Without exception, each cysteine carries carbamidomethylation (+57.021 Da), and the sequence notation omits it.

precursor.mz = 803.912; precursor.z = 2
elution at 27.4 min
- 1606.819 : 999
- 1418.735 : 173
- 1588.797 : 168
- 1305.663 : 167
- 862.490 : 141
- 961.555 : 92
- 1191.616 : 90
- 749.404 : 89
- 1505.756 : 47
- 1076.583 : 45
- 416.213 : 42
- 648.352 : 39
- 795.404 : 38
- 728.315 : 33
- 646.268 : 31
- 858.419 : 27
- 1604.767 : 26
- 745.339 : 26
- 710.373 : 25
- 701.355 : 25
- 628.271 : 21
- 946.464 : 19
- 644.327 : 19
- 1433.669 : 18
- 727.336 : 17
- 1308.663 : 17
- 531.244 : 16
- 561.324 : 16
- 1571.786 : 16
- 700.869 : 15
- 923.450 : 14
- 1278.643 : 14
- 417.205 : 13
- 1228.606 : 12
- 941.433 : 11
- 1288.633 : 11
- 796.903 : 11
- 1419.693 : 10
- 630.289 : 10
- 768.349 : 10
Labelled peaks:
561.324,y5
648.352,y6 +S
749.404,y7 +T
862.490,y8 +L
961.555,y9 +V
1076.583,y10 +D
1191.616,y11 +N[Deamidated]
1305.663,y12 +N
1418.735,y13 +L
1505.756,y14 +S
416.213,b4
531.244,b5 +N[Deamidated]
646.268,b6 +D
745.339,b7 +V
858.419,b8 +L
1288.633,y12-NH3
644.327,y12-H2O 2+
700.869,y13-H2O 2+
701.355,y13-NH3 2+
728.315,b7-NH3
795.404,parent-NH3 2+
1606.819,parent
Best hit: TSLNN[Deamidated]DVLTSTEAIK
Match confidence: confident
Alternative assignments: none
Share of listed intensity explained: 83%
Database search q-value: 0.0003

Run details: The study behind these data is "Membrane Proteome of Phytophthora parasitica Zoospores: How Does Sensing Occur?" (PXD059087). This sample is of Phytophthora nicotianae origin. Sample conditions: material: zoospore cell body membrane fraction; time: zoospore stage; medium: V8 liquid medium, then 2% water agar for 7 days, zoospores released in water; extract: membrane-enriched (Mem-PER), SDS-PAGE gel band in-gel tryptic digest. Proteolysis was carried out with trypsin. Spectra were acquired on timsTOF Pro.